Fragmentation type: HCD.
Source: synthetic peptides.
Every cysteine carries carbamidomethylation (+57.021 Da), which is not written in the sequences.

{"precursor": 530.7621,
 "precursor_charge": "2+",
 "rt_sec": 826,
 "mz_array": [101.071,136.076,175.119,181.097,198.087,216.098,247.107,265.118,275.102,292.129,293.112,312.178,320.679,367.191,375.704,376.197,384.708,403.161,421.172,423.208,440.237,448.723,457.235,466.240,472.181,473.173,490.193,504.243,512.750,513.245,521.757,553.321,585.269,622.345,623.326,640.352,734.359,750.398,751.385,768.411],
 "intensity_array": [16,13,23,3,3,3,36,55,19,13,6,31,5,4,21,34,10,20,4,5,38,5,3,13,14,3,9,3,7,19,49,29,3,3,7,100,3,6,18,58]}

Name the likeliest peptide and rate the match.
EYQSLQHR (high)

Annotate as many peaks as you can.
mz,ion
101.071,immonium Q
136.076,immonium Y
175.119,y_1
198.087,int QS-H2O
216.098,int QS
265.118,a_2
275.102,b_2-H2O
292.129,int YQ
293.112,b_2
312.178,y_2
320.679,y_5²⁺
375.704,y_6-H2O²⁺
376.197,y_6-NH3²⁺
384.708,y_6²⁺
403.161,b_3-H2O
421.172,b_3
423.208,y_3-NH3
440.237,y_3
457.235,y_7-H2O²⁺
466.240,y_7²⁺
490.193,b_4-H2O
521.757,parent-H2O²⁺
553.321,y_4
622.345,y_5-H2O
623.326,y_5-NH3
640.352,y_5
750.398,y_6-H2O
751.385,y_6-NH3
768.411,y_6

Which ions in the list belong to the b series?
b2 and b3.